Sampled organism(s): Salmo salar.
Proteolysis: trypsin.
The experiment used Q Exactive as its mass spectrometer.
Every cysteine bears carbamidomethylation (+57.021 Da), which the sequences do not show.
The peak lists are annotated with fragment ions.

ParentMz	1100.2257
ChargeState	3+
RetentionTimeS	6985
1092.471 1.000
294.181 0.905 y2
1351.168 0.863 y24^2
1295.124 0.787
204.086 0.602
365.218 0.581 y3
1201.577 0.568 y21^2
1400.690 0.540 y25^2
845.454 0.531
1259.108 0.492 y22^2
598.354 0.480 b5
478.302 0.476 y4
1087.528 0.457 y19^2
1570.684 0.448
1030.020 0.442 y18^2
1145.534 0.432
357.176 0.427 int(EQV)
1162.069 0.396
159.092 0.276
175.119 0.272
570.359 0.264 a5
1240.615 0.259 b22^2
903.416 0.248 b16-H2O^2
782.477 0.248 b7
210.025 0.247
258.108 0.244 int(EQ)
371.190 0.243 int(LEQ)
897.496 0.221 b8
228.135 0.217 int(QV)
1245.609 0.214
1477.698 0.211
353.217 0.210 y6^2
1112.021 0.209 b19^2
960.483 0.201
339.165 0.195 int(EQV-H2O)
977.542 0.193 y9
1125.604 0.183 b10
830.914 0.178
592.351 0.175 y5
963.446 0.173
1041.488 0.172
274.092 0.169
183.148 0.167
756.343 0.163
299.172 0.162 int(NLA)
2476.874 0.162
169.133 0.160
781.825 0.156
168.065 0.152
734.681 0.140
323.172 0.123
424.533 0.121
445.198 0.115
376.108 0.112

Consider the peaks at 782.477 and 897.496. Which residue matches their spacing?
That is a gap of 115.019, so it matches aspartate (D) (residue mass 115.027).

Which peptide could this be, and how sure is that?
KLEQVLADLDDFSYGERENVGTNLNLAFK
Confidence: 99%

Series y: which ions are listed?
y2, y3, y4, y5, y6, y9, y18, y19, y21, y22, y24 and y25.